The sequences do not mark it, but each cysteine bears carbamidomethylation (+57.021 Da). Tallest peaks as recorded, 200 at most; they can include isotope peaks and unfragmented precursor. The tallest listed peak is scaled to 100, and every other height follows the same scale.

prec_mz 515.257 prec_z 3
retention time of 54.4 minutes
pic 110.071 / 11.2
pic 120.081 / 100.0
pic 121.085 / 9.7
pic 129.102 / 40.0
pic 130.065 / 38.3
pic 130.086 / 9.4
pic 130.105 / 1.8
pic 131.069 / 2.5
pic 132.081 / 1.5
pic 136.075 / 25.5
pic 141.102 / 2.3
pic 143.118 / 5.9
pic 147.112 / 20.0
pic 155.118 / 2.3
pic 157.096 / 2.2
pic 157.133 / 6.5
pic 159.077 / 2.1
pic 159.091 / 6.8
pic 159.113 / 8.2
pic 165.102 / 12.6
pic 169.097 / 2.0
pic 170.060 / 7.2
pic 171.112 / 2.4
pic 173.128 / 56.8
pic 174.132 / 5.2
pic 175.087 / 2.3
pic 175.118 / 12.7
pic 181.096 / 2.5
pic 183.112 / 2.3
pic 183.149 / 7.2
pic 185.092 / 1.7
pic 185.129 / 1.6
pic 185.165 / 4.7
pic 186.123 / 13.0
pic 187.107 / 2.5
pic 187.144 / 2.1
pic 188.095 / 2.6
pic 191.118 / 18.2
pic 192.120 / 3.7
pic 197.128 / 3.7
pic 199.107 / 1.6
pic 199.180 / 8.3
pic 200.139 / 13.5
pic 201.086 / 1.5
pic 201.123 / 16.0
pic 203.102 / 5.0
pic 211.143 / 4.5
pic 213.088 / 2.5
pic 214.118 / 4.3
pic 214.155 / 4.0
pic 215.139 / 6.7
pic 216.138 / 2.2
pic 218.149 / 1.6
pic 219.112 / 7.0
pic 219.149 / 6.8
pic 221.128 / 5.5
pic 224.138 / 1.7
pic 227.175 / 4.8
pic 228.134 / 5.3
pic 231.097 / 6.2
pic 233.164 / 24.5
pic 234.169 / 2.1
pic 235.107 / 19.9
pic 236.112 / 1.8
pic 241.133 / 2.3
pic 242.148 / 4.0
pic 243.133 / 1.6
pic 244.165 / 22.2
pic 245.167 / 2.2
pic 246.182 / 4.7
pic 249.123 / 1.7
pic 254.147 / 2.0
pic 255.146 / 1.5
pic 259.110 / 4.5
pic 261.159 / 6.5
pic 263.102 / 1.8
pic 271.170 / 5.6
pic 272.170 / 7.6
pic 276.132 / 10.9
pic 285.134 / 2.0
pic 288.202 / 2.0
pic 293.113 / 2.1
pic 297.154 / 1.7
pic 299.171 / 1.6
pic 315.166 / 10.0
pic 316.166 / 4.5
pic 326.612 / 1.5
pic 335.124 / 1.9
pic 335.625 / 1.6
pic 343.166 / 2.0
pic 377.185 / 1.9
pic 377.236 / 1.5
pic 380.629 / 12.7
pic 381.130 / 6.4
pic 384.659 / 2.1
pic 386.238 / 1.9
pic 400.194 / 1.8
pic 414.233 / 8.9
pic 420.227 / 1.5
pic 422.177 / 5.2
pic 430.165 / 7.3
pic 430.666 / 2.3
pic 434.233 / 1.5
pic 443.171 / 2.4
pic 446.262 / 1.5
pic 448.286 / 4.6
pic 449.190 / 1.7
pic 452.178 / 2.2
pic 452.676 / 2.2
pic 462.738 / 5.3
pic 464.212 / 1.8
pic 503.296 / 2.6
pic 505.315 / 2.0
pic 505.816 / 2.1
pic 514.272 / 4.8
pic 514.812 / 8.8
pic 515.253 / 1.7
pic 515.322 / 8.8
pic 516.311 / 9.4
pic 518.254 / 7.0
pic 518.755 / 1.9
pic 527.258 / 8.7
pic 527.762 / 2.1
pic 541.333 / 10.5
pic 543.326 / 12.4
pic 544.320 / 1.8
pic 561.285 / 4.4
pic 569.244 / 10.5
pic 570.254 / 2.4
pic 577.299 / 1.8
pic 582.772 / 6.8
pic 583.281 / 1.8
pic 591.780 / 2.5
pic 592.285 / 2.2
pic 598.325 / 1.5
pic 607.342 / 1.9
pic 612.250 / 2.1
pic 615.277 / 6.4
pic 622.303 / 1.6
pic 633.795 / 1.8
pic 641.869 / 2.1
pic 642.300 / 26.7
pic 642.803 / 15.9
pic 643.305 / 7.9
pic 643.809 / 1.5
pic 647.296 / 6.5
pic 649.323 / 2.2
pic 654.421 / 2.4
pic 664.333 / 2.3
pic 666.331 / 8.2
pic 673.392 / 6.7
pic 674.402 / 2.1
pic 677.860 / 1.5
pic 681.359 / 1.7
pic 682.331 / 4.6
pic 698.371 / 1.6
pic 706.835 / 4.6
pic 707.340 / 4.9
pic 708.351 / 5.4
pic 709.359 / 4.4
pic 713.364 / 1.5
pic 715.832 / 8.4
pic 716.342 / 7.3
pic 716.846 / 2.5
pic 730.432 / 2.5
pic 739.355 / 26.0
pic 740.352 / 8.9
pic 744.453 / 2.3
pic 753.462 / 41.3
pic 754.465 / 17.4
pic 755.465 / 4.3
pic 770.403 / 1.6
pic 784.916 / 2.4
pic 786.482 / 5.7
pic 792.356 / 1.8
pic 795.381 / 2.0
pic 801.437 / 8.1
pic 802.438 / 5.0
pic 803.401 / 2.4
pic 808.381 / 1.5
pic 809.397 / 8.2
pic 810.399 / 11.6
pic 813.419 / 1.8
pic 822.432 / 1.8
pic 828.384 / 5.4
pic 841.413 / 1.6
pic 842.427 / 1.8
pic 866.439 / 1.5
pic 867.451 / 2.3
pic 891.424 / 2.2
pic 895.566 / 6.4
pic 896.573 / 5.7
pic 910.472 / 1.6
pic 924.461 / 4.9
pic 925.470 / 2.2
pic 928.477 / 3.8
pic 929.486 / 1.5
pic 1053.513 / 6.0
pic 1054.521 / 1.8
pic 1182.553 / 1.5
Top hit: LFTEEGKGLFSCR
Confidence: 0.99
Runners-up: none
Modified residues: only the fixed ones
Calculated monoisotopic mass: 1542.7501 Da
Cleavages seen: 11 of 12
Species: Nasonia vitripennis
Observed mass: 1542.749 Da
Stretches of unproven order: S11-C12
Assignments: 175.12 is y1 +R, 422.18 is y3 +SC, 569.24 is y4 +F, 682.33 is y5 +L, 739.36 is y6 +G, 867.45 is y7 +K, 434.23 is y7++, 924.46 is y8 +G, 462.74 is y8++, 1053.51 is y9 +E, 527.26 is y9++, 1182.55 is y10 +E, 591.78 is y10++, 642.30 is y11++ +T, 715.83 is y12++ +F, 261.16 is b2 +LF, 664.33 is y5-H2O, 518.25 is y9-H2O++, 582.77 is y10-H2O++, 633.80 is y11-NH3++, 706.84 is y12-H2O++, 707.34 is y12-NH3++, 233.16 is a2, 515.25 is precursor+++, 297.15 is internal EGK-H2O, 315.17 is internal EGK, 120.08 is immonium F, 121.09 is immonium F isotope, 234.17 is a2 isotope, 518.76 is y9-H2O++ isotope, 527.76 is y9++ isotope, 592.29 is y10++ isotope, 642.80 is y11++ isotope, 643.31 is y11++ 2nd isotope, 643.81 is y11++ 3rd isotope, 740.35 is y6 isotope, 925.47 is y8 isotope, 1054.52 is y9 isotope
Looks chimeric with: VGTYLEFAK (2+), giving 147.11 is y1, 157.10 is b2, 218.15 is y2, 607.34 is y5, 770.40 is y6, 810.40 is b7, 928.48 is y8

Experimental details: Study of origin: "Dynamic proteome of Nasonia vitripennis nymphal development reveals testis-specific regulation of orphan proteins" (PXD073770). This sample is of Nasonia vitripennis origin. Protease: trypsin. Run on Q Exactive HF.